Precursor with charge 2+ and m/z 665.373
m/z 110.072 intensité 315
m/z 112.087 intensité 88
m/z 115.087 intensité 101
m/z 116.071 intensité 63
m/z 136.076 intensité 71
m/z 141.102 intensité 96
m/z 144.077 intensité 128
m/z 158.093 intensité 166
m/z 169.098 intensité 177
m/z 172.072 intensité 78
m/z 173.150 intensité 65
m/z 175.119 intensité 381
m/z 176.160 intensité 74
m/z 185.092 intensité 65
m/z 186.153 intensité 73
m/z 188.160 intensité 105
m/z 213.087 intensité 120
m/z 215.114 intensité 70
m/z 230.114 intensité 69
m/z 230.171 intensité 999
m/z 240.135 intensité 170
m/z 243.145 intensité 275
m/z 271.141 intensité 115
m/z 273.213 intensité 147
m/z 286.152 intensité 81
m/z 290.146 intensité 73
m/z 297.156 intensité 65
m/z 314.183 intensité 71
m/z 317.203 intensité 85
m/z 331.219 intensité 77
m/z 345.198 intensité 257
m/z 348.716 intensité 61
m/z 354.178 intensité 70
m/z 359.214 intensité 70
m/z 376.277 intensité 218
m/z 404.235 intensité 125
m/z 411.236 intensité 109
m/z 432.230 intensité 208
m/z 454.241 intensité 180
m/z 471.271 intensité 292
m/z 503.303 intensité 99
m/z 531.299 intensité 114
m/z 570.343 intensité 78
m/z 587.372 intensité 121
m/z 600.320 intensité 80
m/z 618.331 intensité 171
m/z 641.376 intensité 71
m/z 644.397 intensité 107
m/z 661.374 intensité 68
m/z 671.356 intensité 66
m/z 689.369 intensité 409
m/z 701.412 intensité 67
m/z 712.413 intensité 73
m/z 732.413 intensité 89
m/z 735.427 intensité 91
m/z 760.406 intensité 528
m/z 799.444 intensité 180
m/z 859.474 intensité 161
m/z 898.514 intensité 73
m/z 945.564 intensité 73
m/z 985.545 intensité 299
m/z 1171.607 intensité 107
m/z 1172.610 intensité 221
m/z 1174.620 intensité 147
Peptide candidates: {"(tmt)-DSVSAAVPAAGR": "99%"}
Elemental formula: C53[13C]4H97N16[15N]O19 | Explained intensity: 64% | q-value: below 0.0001 | From protein: Rho GTPase-activating protein 17 (Arhgap17, Q3UIA2) | Species: Mus musculus | Observed mass: 1328.731 Da | Order not fixed by the main ion series: P8-G11
Matched peaks:
112.09 → Imm-R-NH3
141.10 → PA-CO internal
158.09 → y1-NH3
169.10 → PA internal
175.12 → y1
215.11 → y2-NH3
230.11 → SAA internal
230.17 → intact tag
240.14 → PAA internal
286.15 → y3-NH3
297.16 → PAAG internal
317.20 → a1
345.20 → b1
404.24 → a2
432.23 → b2
454.24 → y5-NH3
471.27 → y5
503.30 → a3
531.30 → b3
570.34 → y6
600.32 → b4-H2O
618.33 → b4
641.38 → y7
661.37 → a5
671.36 → b5-H2O
689.37 → b5
712.41 → y8
732.41 → a6
760.41 → b6
799.44 → y9
859.47 → b7
898.51 → y10
985.55 → y11

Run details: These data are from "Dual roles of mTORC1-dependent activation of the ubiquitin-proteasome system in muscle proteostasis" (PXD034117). The sample was obtained from Mus musculus. Recorded for this sample: material: skeletal muscle. Digestion was done with trypsin. Instrument of acquisition: Q Exactive HF.